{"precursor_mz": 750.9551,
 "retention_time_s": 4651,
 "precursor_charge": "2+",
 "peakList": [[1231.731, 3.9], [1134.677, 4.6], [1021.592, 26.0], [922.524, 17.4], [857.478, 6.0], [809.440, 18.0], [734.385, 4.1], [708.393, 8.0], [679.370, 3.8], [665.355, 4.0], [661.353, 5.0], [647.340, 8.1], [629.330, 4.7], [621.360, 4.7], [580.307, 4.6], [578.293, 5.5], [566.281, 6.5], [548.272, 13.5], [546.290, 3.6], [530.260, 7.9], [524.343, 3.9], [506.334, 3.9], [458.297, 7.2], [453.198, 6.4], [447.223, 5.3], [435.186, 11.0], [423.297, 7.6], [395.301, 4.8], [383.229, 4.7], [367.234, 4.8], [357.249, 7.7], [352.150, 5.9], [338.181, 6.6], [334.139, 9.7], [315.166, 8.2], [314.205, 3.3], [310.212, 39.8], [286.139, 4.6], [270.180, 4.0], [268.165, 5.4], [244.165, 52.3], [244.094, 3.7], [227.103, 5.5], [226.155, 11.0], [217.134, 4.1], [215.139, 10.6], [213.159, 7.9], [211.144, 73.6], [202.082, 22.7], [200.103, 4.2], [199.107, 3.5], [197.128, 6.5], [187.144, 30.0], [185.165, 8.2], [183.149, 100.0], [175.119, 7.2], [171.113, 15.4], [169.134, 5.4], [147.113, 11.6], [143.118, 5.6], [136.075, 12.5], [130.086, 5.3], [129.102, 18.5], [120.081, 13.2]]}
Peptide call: LGVPIVITSYTLPK
Confidence: 0.99
Matched intensity: 42%; Protein's organism: Treponema denticola; Order not fixed by the main ion series: L1-G2
Peak assignments: y1 at 147.113 | y2 at 244.165 | y3 at 357.249 | y4 at 458.297 | y5 at 621.360 | y6 at 708.393 | y7 at 809.440 | y8 at 922.524 | y9 at 1021.592 | y10 at 1134.677 | y11 at 1231.731 | b2 at 171.113 | b3 at 270.180 | b4 at 367.234 | y1-H2O at 129.102 | y1-NH3 at 130.086 | y2-H2O at 226.155 | a2 at 143.118 | int VPI at 310.212 | int VIT at 314.205 | int TSY-H2O at 334.139 | int TSY at 352.150 | int PIVI at 423.297 | int TSYT at 453.198 | int PIVIT at 524.343 | imm(Y) at 136.075

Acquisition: Source species: Treponema denticola ATCC 35405. Sample conditions: strain: ATCC 35405. Protein cleavage by trypsin. Instrument of acquisition: Q Exactive.